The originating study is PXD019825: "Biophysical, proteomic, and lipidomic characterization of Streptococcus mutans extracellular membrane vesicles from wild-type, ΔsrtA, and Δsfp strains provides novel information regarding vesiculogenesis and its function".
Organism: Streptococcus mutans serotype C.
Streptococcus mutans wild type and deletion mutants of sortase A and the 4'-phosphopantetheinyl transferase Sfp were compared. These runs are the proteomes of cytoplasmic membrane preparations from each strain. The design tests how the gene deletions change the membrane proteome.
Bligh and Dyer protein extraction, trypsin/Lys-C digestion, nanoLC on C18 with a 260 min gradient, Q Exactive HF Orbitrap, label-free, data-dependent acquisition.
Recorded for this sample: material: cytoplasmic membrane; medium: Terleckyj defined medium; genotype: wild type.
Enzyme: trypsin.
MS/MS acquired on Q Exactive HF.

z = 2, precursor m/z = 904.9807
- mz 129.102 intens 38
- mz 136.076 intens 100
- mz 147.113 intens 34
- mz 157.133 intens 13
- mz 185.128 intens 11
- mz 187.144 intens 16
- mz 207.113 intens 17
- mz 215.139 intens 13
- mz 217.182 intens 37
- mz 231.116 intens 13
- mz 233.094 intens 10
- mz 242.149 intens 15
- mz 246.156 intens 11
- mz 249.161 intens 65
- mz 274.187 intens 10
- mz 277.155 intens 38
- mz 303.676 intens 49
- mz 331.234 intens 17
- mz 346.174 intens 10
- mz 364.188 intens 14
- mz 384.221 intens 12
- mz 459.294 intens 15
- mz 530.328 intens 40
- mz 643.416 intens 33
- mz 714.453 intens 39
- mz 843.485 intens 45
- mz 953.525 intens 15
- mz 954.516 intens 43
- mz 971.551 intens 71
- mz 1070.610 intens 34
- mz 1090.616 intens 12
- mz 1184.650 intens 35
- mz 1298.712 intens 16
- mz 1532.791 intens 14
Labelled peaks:
- y1 +K, 147.11
- y3 +AI, 331.23
- y4 +Q, 459.29
- y5 +A, 530.33
- y6 +L, 643.42
- y7 +A, 714.45
- y8 +E, 843.49
- y9 +Q, 971.55
- y10 +V, 1070.61
- y11 +N, 1184.65
- y12 +N, 1298.71
- y14 +SF, 1532.79
- b2 +IY, 277.16
- b3 +S, 364.19
- y1-H2O, 129.10
- y9-H2O, 953.53
- y9-NH3, 954.52
- b3-H2O, 346.17
- a2, 249.16
- internal-AL-CO, 157.13
- internal-AL, 185.13
- internal-ALAQ, 384.22
- Imm-Y, 136.08
Top candidate: IYSFNNVQEALAQAIK (confident)
PTMs: none
Calculated mass: 1807.9468 Da
Bond coverage: 13 of 15
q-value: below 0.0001
Protein match: NADP-dependent oxidoreductase (IGS65_004395, A0AAX1K4L8)
Location: 268-283
Taxon: Streptococcus mutans
Neutral mass: 1807.947 Da